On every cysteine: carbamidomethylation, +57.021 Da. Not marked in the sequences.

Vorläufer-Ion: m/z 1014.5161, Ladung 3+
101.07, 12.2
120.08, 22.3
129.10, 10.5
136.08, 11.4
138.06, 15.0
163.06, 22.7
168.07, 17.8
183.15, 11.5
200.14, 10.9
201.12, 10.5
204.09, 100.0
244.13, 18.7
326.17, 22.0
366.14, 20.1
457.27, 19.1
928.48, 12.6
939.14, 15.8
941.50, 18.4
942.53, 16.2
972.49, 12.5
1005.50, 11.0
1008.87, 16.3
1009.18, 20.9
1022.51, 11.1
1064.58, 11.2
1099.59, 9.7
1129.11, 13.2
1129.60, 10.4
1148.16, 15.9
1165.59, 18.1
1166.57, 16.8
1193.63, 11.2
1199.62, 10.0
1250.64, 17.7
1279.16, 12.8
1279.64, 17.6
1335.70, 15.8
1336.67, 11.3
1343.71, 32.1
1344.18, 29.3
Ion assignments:
942.53: y19^2
1064.58: y21^2 +ED
1129.11: y22^2 +E
1193.63: y23^2 +E
1250.64: y24^2 +N
200.14: a2
101.07: imm(Q)
Top hit: NLQGENEEEDSGAIVTVKGGLRVTAPAMR
How sure: 60%
Neutral mass: 3040.526 Da

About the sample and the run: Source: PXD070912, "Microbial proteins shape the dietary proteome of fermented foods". The enzyme used for digestion was trypsin. Tandem mass spectra were obtained on Orbitrap Exploris 480 by means of HCD fragmentation.